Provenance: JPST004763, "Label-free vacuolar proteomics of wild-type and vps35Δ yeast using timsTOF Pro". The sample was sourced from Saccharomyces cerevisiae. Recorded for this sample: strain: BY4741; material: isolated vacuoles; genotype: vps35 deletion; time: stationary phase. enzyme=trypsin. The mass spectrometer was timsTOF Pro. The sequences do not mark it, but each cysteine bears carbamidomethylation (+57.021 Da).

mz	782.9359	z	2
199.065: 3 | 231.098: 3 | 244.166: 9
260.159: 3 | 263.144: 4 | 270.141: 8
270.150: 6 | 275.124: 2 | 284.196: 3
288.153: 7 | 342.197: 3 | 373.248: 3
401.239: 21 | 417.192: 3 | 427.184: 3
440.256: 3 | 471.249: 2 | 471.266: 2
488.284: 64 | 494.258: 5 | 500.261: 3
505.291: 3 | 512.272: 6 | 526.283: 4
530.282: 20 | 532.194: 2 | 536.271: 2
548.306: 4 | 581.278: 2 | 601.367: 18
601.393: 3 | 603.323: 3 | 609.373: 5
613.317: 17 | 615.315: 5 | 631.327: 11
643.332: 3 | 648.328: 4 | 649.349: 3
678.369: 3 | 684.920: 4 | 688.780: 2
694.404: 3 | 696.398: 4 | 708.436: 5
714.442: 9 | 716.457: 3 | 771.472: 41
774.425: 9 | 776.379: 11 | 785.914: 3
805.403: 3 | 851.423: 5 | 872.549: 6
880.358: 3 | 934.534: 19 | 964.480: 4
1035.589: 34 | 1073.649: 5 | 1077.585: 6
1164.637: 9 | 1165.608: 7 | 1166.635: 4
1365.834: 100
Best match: SSILETYGIIPFPK (99%)
Molecular formula: C75H117N15O21; Calculated mass: 1563.8548 Da; Intensity explained: 59%; Bonds covered: 9 of 13; From protein: Inner nuclear membrane protein HEH2 (HEH2, Q03281); Protein positions: 406-419; Taxon: Saccharomyces cerevisiae; Precursor neutral mass: 1563.857 Da; Residues the ladder does not order: S1-I3, P11-F12, P13-K14
Assigned peaks: 231.098 [int. ET]; 244.166 [y2]; 260.159 [a3]; 270.141 [b3-H2O]; 284.196 [int. GII]; 288.153 [b3]; 401.239 [b4]; 471.266 [y4-NH3]; 488.284 [y4]; 512.272 [b5-H2O]; 530.282 [b5]; 601.367 [y5]; 613.317 [b6-H2O]; 631.327 [b6]; 714.442 [y6]; 771.472 [y7]; 774.425 [precursor-NH3(2+)]; 776.379 [b7-H2O]; 851.423 [b8]; 934.534 [y8]; 964.480 [b9]; 1035.589 [y9]; 1077.585 [b10]; 1164.637 [y10]